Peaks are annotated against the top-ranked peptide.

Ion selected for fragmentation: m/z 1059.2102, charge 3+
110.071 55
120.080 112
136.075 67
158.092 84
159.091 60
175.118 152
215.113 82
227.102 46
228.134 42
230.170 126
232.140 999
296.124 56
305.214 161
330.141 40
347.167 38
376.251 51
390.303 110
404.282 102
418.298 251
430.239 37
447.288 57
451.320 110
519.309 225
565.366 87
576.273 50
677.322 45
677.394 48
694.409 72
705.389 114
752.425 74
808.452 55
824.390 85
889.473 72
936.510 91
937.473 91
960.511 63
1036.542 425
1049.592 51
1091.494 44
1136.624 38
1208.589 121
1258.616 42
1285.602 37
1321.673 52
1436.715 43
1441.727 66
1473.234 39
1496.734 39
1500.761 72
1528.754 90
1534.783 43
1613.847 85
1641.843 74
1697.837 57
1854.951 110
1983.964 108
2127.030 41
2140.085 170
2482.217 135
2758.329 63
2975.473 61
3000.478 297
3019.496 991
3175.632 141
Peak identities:
ion	m/z
imm(F)	120.080
y(1)-NH3	158.092
y(1)	175.118
y(2)-NH3	215.113
NI internal	228.134
y(2)	232.140
cleaved tag	305.214
y(3)-NH3	330.141
y(3)	347.167
a(1)	390.303
b(1)	418.298
b(2)	565.366
y(6)	576.273
y(7)	677.322
b(3)	694.409
b(4)	808.452
y(8)	824.390
b(5)	936.510
y(9)	937.473
y(10)	1036.542
b(6)	1049.592
b(7)	1136.624
y(12)	1208.589
y(13)	1321.673
b(10)	1441.727
a(11)	1500.761
b(11)	1528.754
y(15)	1534.783
a(12)	1613.847
b(12)	1641.843
b(14)	1854.951
y(21)	2127.030
b(17)	2140.085
y(24)	2482.217
y(26)	2758.329
precursor	3175.632
ID: (+304.21)-LFENQLSGPESIVNIGDVLFTGTADGR + a sodium ion in place of a proton (+21.982 Da) (site open) [0.90]
From protein: Adipocyte plasma membrane-associated protein (Apmap, Q9D7N9)
Residues: 93-119
Precursor neutral mass: 3174.609 Da

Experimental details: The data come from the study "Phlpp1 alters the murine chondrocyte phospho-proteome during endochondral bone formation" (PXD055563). Source organism: Mus musculus. Sample details: material: chondrocytes; extract: total protein (unenriched); fraction: 09. For digestion, trypsin was used. Measurements were performed with Orbitrap Fusion Lumos as the instrument.